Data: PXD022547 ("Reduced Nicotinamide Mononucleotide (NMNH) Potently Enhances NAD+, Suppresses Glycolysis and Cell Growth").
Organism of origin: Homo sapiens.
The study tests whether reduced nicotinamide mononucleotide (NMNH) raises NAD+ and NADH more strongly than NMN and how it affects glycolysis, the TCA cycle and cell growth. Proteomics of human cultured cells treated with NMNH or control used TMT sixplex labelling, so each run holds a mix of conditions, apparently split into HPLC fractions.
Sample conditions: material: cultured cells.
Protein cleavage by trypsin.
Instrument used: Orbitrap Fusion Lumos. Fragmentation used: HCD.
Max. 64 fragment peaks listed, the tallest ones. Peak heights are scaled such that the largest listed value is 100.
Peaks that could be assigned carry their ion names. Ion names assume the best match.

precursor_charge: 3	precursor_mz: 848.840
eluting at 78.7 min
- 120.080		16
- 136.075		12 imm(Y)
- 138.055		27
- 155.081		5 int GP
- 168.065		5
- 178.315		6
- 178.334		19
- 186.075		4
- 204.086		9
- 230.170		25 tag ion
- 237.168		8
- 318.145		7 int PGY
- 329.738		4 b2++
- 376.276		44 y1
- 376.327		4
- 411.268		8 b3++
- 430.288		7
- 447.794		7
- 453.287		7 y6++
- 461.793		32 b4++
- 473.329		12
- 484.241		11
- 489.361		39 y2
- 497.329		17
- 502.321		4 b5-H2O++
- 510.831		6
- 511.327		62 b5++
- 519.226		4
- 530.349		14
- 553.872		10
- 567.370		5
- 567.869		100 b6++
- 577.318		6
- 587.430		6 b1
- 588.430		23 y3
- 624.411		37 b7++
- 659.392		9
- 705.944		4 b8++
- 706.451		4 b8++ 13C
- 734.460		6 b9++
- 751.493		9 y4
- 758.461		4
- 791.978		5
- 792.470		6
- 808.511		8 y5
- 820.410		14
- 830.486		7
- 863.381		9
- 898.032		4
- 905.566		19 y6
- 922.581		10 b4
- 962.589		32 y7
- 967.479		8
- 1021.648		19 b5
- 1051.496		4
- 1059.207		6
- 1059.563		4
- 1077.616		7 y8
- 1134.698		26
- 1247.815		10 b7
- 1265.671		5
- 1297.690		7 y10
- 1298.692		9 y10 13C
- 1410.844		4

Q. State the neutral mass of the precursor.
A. 2543.498 Da = 3 × (m/z − 1.00728).

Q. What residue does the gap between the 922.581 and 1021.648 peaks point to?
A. The spacing comes out at 99.067. That corresponds to valine (V), residue mass 99.068.

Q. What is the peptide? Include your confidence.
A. [TMT6plex]-K[TMT6plex]AYTVLLYGN[Deamidated]GPGYVLK[TMT6plex] (confidence 0.99)

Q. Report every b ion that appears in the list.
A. b1, b2, b3, b4, b5, b6, b7, b8 and b9.